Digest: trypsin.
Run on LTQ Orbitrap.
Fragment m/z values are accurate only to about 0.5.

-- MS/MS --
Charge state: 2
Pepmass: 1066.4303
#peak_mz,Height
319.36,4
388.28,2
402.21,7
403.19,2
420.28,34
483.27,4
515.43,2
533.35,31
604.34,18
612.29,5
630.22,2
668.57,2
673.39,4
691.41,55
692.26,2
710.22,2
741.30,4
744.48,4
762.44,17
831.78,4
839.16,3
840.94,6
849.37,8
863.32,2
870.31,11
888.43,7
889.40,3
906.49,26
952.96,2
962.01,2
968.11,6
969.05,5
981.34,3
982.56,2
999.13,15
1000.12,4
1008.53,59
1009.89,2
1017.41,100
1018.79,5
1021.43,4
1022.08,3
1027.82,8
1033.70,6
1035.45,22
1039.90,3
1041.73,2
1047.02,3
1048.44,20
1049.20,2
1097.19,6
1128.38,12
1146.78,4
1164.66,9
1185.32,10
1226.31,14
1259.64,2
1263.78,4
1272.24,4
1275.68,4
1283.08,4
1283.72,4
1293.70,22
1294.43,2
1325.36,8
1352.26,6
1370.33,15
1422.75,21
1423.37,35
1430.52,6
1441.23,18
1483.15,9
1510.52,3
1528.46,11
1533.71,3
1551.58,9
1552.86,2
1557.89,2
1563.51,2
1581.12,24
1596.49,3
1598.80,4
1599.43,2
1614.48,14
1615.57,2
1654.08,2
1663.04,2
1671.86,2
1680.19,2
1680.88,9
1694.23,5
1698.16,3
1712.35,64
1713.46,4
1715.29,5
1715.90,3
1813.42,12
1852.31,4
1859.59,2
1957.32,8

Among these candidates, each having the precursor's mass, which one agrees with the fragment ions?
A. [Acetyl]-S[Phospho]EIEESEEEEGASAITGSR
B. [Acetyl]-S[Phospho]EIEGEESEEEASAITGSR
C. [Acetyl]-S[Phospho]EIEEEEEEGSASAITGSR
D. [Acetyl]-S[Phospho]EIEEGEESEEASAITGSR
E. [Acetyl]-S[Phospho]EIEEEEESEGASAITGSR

C, peptide [Acetyl]-S[Phospho]EIEEEEEEGSASAITGSR. Matching b and y ions: 20 for A, 17 for B, 29 for C, 19 for D and 25 for E.

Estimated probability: 0.99
Ions assigned:
- parent-H3PO4++, 1017.41
- b15, 1712.35
- y7, 691.41
- b12-H2O, 1423.37
- y4, 420.28
- y5, 533.35
- y10, 906.49
- y11, 1035.45
- y13, 1293.70
- y14, 1422.75
- y6, 604.34
- b12, 1441.23
- y8, 762.44
- b8-H3PO4, 999.13
- b11, 1370.33
- b15-H3PO4, 1614.48
- b9, 1226.31
- b16, 1813.42
- b9-H3PO4, 1128.38
- b13, 1528.46
- b7-H3PO4, 870.31
- b10-H3PO4, 1185.32
- y16, 1680.88
- y12, 1164.66
- y15, 1551.58
- y9, 849.37
- y4-H2O, 402.21
- b8, 1097.19
- y16++, 840.94
- b13-H3PO4, 1430.52
- b5-H3PO4, 612.29
- y3, 319.36
- y8-H2O, 744.48
- b15 isotope, 1713.46
- b8-H3PO4 isotope, 1000.12
- b6-H3PO4, 741.30
- y13-H2O, 1275.68
- y7-H2O, 673.39
- b4-H3PO4, 483.27
- b6, 839.16
- b16-H3PO4, 1715.90
- y15-H2O, 1533.71
- b13-H2O, 1510.52
- y5-H2O, 515.43
- b5, 710.22
- b14, 1599.43
- b18-H3PO4, 1859.59
- b15-H3PO4 isotope, 1615.57